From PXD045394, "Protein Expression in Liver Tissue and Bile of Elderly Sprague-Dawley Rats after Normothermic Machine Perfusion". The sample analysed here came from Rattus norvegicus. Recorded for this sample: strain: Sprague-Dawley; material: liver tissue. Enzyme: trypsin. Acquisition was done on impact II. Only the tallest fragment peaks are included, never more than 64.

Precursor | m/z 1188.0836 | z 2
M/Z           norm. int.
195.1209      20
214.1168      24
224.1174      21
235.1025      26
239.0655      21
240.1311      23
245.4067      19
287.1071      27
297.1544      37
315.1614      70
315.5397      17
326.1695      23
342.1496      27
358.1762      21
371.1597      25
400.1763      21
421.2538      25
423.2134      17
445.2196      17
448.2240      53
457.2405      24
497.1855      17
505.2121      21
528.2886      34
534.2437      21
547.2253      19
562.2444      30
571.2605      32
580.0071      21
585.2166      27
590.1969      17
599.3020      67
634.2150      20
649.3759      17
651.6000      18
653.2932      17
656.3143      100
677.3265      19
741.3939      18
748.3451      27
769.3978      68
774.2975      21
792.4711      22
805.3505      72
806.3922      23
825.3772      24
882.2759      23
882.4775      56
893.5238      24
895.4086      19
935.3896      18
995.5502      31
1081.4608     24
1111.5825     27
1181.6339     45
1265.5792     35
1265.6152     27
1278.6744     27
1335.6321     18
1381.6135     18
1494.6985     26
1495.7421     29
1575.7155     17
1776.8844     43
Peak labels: 448.2240 y_3+ | 748.3451 y_6+ | 805.3505 y_7+ | 1081.4608 y_9+ | 1265.5792 y_11+ | 1776.8844 y_16+ | 214.1168 b_2+ | 315.1614 b_3+ | 599.3020 b_5+ | 656.3143 b_6+ | 769.3978 b_7+ | 882.4775 b_8+ | 995.5502 b_9+ | 1181.6339 b_11+ | 297.1544 b_3-H2O+ | 741.3939 a_7+ | 421.2538 int HGIL
Sequence: NVTFHGILLDALFEGANDSWR, 99%
Mods: none
Molecular formula: C108H159N29O32
Theoretical neutral mass: 2374.1706 Da
Error: -7.6 ppm
Explained intensity: 43%
Cleavages seen: 13 of 20
Taxon: Rattus norvegicus
Measured neutral mass: 2374.153 Da